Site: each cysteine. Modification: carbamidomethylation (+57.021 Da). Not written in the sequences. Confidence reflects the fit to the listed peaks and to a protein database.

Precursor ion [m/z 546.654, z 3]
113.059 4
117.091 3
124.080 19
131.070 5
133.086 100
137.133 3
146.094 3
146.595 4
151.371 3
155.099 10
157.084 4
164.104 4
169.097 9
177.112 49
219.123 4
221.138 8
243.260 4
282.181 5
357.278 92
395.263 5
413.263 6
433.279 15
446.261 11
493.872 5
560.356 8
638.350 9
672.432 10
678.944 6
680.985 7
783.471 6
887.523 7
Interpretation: PAILENLSQLLGLEK (fairly high, 90%)
Molecular formula: C74H128N18O23
Source protein: Bifunctional enzyme IspD/IspF (ispDF, O25664)
Location: 356-370
Protein's organism: Helicobacter pylori
Residues whose order the peaks leave open: P1-A2, E5-N6, S8-Q9, G12-K15
Interpreted peaks:
169.097  b2
282.181  b3
395.263  b4
446.261  y4
638.350  b6
672.432  y6
887.523  y8

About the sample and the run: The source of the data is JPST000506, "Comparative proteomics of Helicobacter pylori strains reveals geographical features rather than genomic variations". The digestion used trypsin.